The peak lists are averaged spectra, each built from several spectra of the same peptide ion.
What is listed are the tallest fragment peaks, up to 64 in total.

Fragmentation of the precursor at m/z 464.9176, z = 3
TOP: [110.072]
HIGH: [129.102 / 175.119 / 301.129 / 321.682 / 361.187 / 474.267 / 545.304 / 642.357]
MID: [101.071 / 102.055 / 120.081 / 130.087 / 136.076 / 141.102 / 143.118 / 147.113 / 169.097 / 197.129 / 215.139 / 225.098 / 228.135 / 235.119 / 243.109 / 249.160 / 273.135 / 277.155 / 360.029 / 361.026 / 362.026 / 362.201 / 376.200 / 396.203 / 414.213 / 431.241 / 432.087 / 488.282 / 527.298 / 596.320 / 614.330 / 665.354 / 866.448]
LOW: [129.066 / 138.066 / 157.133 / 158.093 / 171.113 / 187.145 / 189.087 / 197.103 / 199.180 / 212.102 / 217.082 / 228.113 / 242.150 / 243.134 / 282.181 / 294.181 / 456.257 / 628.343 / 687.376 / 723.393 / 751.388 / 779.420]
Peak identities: 110.072 (imm H); 136.076 (imm Y); 141.102 (int PA-28); 158.093 (y1-17); 169.097 (int PA); 175.119 (y1); 197.103 (int SH-28); 225.098 (int SH); 235.119 (int HP); 249.160 (int YL-28); 273.135 (a2); 277.155 (int YL); 282.181 (int PAI); 301.129 (b2); 321.682 (y6^2); 361.187 (y3); 376.200 (b6^2); 396.203 (b3-18); 414.213 (b3); 456.257 (y4-18); 474.267 (y4); 527.298 (b4); 545.304 (y5); 596.320 (b5-18); 614.330 (b5); 628.343 (y11^2); 642.357 (y6); 723.393 (a6); 751.388 (b6); 779.420 (y7); 866.448 (y8)
Interpretation: HYLLSHPAIADR
Match probability: 0.99
PTMs: none; Chemical formula: C63H97N19O17; Monoisotopic mass: 1391.7310 Da; Cleavages seen: 10 of 11; Organism: Escherichia coli; Residues whose order the peaks leave open: A10-D11

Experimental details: Species sampled: Escherichia coli. Ions fragmented via HCD.